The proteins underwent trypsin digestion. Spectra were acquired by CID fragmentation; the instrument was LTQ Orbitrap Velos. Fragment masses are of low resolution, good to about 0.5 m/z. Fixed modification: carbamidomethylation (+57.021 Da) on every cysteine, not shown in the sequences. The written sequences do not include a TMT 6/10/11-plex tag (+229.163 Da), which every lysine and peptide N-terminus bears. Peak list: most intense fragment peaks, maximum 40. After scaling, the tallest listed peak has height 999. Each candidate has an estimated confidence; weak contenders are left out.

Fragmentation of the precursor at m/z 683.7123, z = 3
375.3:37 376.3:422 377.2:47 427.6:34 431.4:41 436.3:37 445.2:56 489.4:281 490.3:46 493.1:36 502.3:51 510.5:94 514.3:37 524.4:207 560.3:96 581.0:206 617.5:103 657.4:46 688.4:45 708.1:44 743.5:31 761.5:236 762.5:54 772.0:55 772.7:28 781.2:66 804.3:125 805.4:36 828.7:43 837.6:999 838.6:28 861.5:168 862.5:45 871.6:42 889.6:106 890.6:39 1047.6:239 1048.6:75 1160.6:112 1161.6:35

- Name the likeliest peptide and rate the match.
  SNEIMGWLQSGQLK
Chance of being right: 0.99
Lower-ranked matches: -

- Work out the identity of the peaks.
  y1: 376.3
y1 isotope: 377.2
b2: 431.4
y2: 489.4
y2 isotope: 490.3
b7++: 524.4
b3: 560.3
b8++: 581.0
y3: 617.5
y4-NH3: 657.4
b10++: 688.4
y5-H2O: 743.5
y5: 761.5
y5 isotope: 762.5
b12-H2O++: 772.0
b12++: 781.2
b5: 804.3
b5 isotope: 805.4
b13++: 837.6
b6: 861.5
b6 isotope: 862.5
y6-H2O: 871.6
y6: 889.6
y6 isotope: 890.6
b7: 1047.6
b7 isotope: 1048.6
b8: 1160.6
b8 isotope: 1161.6

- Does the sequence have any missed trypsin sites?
  Zero missed sites.

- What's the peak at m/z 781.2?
  The peak at m/z 781.2 is assigned to b12++, which represents the first 12 residues (SNEIMGWLQSGQ), charge 2+.

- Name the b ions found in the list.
  b2, b3, b5, b6, b7, b8, b10, b12 and b13.